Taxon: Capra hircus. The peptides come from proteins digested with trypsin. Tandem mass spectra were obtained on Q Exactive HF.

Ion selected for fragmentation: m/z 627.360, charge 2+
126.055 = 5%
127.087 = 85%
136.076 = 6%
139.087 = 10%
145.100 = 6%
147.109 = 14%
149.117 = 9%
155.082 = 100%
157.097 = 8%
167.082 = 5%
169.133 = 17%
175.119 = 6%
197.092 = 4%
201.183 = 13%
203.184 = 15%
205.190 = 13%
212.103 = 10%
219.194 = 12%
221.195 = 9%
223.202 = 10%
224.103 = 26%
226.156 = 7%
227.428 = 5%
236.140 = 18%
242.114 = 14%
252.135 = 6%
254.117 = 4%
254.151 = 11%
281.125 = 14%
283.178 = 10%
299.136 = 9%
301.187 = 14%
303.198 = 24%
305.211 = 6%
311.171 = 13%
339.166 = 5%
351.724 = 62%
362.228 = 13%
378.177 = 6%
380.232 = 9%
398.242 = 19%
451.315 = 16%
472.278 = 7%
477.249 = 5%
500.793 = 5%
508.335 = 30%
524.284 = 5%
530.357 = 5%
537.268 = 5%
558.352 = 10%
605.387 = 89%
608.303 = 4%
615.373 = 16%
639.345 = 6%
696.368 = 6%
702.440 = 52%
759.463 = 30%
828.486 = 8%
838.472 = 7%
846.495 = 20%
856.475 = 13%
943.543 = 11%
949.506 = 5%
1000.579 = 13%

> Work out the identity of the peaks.
y1 451.315 | y2 508.335 | y3 605.387 | y4 702.440 | y5 759.463 | y5²⁺ 380.232 | y6 846.495 | y7 943.543 | y7²⁺ 472.278 | y8 1000.579 | y8²⁺ 500.793 | b2 155.082 | b3 254.151 | b4 311.171 | y6-H2O 828.486 | b3-H2O 236.140 | b6-H2O 477.249 | a2 127.087 | a3 226.156 | a4 283.178 | internal VG 157.097 | internal GPS-H2O 224.103 | internal GPS 242.114 | internal GPP 252.135 | internal GPSG 299.136 | internal PSGP 339.166 | tag ion 305.211

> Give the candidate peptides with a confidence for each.
1. GPVGPSGPPGK[iTRAQ8plex] | 0.99

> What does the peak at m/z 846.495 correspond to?
m/z 846.495, ion y6, the last 6 residues (SGPPGK), charge 1+.

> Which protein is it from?
Collagen type III alpha 1 chain (A0A8C2PK95), residues 1141 to 1151; the same sequence is also encoded elsewhere (other genes: 1).

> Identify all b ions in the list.
b2, b3 and b4.